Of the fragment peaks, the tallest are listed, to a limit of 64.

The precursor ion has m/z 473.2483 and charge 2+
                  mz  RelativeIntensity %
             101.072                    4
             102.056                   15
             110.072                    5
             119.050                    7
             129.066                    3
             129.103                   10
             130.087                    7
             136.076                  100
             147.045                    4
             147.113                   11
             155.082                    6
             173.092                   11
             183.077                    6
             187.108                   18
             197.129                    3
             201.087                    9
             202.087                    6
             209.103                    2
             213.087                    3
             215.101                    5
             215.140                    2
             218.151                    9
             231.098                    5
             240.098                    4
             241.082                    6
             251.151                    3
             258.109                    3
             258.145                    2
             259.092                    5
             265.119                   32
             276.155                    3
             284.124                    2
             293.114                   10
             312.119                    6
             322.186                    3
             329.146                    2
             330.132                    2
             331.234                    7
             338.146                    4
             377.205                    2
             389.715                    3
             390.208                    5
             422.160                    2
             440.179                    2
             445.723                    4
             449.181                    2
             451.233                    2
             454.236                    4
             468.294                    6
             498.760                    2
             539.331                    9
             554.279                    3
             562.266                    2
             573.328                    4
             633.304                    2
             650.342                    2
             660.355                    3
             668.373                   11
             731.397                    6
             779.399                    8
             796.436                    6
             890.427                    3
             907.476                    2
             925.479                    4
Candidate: DVASPVTEK
Chance of being right: 0.90
Other candidates: none in contention
Modified residues: none; Molecular formula: C40H68N10O16; Calculated monoisotopic mass: 944.4815 Da; Mass error: +0.6 ppm; Bond coverage: 6 of 8; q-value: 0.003; Residues the ladder does not order: D1-V2, P5-V6
Annotation:
mz,ion
102.056,imm E
129.103,y1-H2O
130.087,y1-NH3
147.113,y1
187.108,a2
215.101,b2
258.145,a3
276.155,y2
377.205,y3
573.328,y5
660.355,y6
731.397,y7

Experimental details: The sample: organism: Gallus gallus; fraction: high-pH fraction 7. The digest was prepared with trypsin. Acquisition details: instrument Q Exactive, fragmentation HCD.